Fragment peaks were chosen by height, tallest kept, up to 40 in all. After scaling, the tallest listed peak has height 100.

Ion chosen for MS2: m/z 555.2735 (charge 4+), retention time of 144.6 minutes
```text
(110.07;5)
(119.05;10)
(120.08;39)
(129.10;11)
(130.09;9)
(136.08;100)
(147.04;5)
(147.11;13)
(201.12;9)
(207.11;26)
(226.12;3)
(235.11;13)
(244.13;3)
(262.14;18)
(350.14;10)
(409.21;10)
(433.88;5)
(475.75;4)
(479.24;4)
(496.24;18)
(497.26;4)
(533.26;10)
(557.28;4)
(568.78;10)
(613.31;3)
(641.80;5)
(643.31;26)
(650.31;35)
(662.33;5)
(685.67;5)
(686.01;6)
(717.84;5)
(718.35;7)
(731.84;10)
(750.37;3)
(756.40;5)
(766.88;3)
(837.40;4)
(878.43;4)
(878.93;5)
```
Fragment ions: 147.11 [y1+ +K]; 262.14 [y2+ +D]; 409.21 [y3+ +F]; 496.24 [y4+ +S]; 643.31 [y5+ +F]; 756.40 [y6+ +I]; 878.43 [y14++]; 685.67 [y17+++ +ADL]; 235.11 [b2+ +YA]; 350.14 [b3+ +D]; 479.24 [b8++]; 650.31 [b11++ +LND]; 433.88 [b11+++]; 731.84 [b12++ +Y]; 129.10 [y1-H2O+]; 130.09 [y1-NH3+]; 244.13 [y2-H2O+]; 641.80 [b11-NH3++]; 207.11 [a2+]; 201.12 [internal LS]; 110.07 [Imm-H]; 120.08 [Imm-F]; 136.08 [Imm-Y]; 686.01 [y17+++ 13C]; 878.93 [y14++ 13C]
Likeliest peptide: YADLSHNRLNDYIFSFDK (high)
Error: +7.1 ppm | Share of listed intensity explained: 83% | Source protein: Arginine--tRNA ligase, cytoplasmic (RARS1, P54136) | Protein positions: 505-522 | Precursor neutral mass: 2217.065 Da | Order taken from the database: S5-R8, L9-D11

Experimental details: Sample: Homo sapiens. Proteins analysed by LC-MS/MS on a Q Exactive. The sample: method: Q Exactive, LC-MS/MS. Peptides were generated by digestion with trypsin. MS/MS fragmentation: HCD.